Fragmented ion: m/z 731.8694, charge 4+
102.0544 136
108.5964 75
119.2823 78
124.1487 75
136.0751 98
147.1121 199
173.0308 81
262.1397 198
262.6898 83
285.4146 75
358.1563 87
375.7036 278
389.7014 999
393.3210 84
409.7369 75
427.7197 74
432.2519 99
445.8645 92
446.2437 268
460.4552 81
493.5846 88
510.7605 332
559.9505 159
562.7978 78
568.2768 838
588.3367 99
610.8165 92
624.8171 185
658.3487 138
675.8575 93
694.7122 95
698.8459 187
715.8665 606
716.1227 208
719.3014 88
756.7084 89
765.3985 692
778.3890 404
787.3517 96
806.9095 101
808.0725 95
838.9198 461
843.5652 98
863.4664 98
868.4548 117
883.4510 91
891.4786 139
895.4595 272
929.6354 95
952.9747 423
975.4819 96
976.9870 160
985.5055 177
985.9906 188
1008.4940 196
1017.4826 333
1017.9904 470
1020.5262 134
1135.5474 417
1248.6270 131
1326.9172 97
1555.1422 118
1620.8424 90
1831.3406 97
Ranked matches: {"HRLQNEIEDLM[+15.9949]VDVERSNAAAAALDK": 0.90}
PTMs: oxidation on M11
Monoisotopic mass: 2923.4458 Da
Matched intensity: 65%
Bond coverage: 11 of 25
Precursor neutral mass: 2923.448 Da
Order taken from the database: H1-E6, V14-A20, A21-L24
Fragment matches:
147.11	y1
262.14	y2
588.34	y6
658.35	y13++
715.87	y14++
765.40	y15++
838.92	y16++
895.46	y17++
952.97	y18++
1017.48	y19++
778.39	b6
389.70	b6++
891.48	b7
446.24	b7++
1020.53	b8
510.76	b8++
1135.55	b9
568.28	b9++
1248.63	b10
624.82	b10++
1008.49	y19-H2O++
975.48	precursor+++
102.05	imm E
1017.99	y19++ iso1

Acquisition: Organism: Homo sapiens. Digestion was done with trypsin. Peptides were fragmented with HCD.